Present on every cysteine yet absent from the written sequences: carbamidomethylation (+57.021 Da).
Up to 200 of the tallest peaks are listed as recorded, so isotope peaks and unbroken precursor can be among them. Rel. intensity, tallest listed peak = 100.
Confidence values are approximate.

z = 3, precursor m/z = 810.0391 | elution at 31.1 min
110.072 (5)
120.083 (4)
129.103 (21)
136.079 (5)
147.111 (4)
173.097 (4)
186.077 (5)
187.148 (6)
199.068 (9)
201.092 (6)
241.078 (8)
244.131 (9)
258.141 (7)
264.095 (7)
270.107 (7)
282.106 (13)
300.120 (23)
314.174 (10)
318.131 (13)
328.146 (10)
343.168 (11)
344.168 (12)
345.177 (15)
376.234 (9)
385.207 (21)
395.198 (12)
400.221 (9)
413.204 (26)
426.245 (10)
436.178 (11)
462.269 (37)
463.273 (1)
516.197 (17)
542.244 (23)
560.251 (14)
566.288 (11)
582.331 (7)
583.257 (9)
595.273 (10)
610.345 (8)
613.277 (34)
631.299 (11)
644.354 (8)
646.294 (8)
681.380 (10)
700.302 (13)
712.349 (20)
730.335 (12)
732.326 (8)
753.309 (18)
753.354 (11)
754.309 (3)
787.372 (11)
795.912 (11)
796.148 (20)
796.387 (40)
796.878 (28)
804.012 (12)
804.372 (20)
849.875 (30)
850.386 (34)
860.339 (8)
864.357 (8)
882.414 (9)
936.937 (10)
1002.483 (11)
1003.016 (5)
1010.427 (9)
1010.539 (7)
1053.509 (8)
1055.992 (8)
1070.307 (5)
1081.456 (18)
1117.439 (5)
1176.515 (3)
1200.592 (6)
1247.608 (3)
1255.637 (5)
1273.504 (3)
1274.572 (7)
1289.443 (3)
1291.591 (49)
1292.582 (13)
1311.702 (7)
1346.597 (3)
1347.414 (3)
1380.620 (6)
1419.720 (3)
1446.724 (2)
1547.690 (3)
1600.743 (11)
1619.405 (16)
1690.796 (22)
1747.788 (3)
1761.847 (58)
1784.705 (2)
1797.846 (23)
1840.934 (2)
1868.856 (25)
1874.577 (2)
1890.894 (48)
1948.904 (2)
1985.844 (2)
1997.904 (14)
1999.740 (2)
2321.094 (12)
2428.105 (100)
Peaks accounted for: none made
Match: not identified
Observed mass: 2427.095 Da

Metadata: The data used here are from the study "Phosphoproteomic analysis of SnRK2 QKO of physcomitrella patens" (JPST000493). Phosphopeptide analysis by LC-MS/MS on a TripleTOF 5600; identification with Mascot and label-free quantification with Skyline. Sample details: organism: Physcomitrella patens. The digesting enzyme was trypsin. Instrument for these spectra: TripleTOF 5600.